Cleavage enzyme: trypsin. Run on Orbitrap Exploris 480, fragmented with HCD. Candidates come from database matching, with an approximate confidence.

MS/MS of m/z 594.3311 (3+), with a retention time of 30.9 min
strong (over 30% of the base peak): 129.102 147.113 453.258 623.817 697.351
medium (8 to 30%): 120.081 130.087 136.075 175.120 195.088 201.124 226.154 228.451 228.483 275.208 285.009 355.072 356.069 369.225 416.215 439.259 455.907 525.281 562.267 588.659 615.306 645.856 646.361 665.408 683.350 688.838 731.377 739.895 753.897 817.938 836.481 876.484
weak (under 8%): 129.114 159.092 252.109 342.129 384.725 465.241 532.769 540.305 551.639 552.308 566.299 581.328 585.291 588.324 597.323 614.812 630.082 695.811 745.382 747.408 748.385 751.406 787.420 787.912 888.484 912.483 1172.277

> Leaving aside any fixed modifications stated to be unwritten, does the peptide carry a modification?
No.

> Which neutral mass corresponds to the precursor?
Multiplying (m/z − 1.00728) by 3 gives a neutral mass of 1779.971 Da.

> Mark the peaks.
147.113 (y1); 275.208 (y2); 876.484 (y7); 384.725 (b7++); 453.258 (b8++); 566.299 (b10++); 623.817 (b11++); 697.351 (b12++); 753.897 (b13++); 817.938 (b14++); 129.102 (y1-H2O); 130.087 (y1-NH3); 888.484 (b8-NH3); 614.812 (b11-H2O++); 615.306 (b11-NH3++); 688.838 (b12-NH3++); 745.382 (b13-NH3++); 129.114 (a1); 588.324 (parent-H2O+++); 588.659 (parent-NH3+++); 342.129 (internal PED); 120.081 (Imm-F)

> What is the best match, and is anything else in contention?
RRPTSGLHPEDFIKK (prob. 99%)

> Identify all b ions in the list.
b7, b8, b10, b11, b12, b13 and b14.